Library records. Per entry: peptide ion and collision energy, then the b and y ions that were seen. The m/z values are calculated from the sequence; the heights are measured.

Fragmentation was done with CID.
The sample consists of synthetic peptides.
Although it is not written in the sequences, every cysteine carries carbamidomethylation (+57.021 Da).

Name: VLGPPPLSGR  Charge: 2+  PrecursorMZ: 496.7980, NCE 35
390.722/100 <y8++>, 780.436/96 <y8>, 362.211/56 <y7++>,
626.362/21 <y6>, 213.160/20 <b2>, 447.264/14 <y9++>,
723.415/12 <y7>, 313.685/8 <y6++>, 529.309/5 <y5>,
270.181/4 <b3>, 319.172/2 <y3>, 674.424/2 <b7>,
367.234/1 <b4>

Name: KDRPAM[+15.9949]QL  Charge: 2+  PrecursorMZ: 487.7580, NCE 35
478.233/100 <y4>, 422.211/42 <b7++>, 731.387/31 <y6>,
400.230/22 <b3>, 715.356/20 <b6>, 846.414/17 <y7>,
244.129/12 <b2>, 575.286/11 <y5>, 358.181/8 <b6++>,
260.160/6 <y2>, 407.196/5 <y3>, 568.320/5 <b5>,
423.711/2 <y7++>

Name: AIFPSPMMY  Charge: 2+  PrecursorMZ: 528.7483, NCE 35
875.415/100 <b8>, 541.215/53 <y4>, 182.081/47 <y1>,
725.300/45 <y6>, 516.282/43 <b5>, 744.375/31 <b7>,
332.197/23 <b3>, 313.122/19 <y2>, 872.368/13 <y7>,
429.250/12 <b4>, 628.247/8 <y5>, 185.128/7 <b2>,
444.162/4 <y3>, 613.334/2 <b6>

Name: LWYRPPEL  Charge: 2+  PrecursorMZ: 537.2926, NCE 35
774.414/100 <y6>, 300.171/43 <b2>, 455.250/20 <y4>,
619.335/17 <b4>, 471.745/14 <b7++>, 480.751/11 <y7++>,
611.351/11 <y5>, 463.234/7 <b3>, 942.483/4 <b7>,
960.494/3 <y7>